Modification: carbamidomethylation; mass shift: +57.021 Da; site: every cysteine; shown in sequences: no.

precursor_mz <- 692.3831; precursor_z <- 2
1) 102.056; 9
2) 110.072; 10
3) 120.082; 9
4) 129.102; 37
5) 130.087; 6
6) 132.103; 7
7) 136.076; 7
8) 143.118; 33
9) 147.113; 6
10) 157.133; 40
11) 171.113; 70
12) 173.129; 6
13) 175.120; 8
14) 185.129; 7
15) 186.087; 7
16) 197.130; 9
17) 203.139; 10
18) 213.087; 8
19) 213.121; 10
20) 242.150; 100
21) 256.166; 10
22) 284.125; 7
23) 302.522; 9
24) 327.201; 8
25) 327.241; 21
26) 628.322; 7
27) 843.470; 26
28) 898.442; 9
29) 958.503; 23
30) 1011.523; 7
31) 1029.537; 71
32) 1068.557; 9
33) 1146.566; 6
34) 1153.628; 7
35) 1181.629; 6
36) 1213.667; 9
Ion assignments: 242.150 -> b3; 1029.537 -> y11; 171.113 -> b2; 143.118 -> a2; 843.470 -> y9; 958.503 -> y10; 203.139 -> y2; 256.166 -> int AAI; 1068.557 -> b12; 1213.667 -> y13; 102.056 -> immonium E; 327.201 -> int AAIA; 132.103 -> y1; 1153.628 -> a13; 185.129 -> y2-H2O; 1011.523 -> b11; 1181.629 -> b13
Putative peptide: VAAIADGAREGGLAL
Certainty: firm
Modifications: none
Monoisotopic mass: 1382.7518 Da
Mass error: -0.1 ppm
Bonds covered: 9 of 14
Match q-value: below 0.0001
Precursor neutral mass: 1382.752 Da
Order not fixed by the main ion series: V1-A2, G7-G11

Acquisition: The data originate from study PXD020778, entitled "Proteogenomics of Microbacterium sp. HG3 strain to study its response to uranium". Organism of origin: Microbacterium sp. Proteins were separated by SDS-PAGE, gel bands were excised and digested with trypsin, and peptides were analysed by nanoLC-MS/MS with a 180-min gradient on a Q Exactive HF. The proteins were cleaved with trypsin. Run on Q Exactive HF.